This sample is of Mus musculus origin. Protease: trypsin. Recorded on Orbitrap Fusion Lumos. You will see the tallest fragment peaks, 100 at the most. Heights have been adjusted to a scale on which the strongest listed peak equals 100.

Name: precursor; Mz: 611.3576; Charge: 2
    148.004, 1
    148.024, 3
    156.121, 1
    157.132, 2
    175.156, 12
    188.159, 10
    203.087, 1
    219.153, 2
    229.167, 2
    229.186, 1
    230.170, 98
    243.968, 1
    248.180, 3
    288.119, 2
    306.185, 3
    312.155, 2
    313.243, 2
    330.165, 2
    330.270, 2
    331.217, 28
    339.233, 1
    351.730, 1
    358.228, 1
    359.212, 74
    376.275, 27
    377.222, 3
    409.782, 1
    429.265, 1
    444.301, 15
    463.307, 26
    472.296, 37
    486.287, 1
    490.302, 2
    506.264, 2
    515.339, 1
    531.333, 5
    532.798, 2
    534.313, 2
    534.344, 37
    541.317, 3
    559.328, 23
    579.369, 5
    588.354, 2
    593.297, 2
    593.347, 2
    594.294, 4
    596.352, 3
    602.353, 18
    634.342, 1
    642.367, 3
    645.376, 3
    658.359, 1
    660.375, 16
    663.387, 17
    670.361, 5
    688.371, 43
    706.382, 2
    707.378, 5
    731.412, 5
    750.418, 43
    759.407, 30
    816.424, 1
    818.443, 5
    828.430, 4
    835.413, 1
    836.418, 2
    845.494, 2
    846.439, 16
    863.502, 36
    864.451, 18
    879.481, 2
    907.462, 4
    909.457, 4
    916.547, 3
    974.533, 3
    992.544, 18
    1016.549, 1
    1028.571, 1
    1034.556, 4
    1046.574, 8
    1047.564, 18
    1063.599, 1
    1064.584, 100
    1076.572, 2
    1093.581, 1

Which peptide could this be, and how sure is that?
[TMT6plex]-ELSEASK[TMT6plex] (prob. 99%)

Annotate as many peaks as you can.
230.170 intact tag
288.119 internal-SEA
312.155 internal-LSE-H2O
330.165 internal-LSE
331.217 a1+
359.212 b1+
376.275 y1+
444.301 a2+
463.307 y2+
472.296 b2+
531.333 a3+
534.344 y3+
541.317 b3-H2O+
559.328 b3+
602.353 parent-H2O++
645.376 y4-H2O+
660.375 a4+
663.387 y4+
670.361 b4-H2O+
688.371 b4+
731.412 a5+
750.418 y5+
759.407 b5+
818.443 a6+
828.430 b6-H2O+
845.494 y6-H2O+
846.439 b6+
863.502 y6+

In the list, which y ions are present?
y1, y2, y3, y4, y5 and y6.

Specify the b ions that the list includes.
b1, b2, b3, b4, b5 and b6.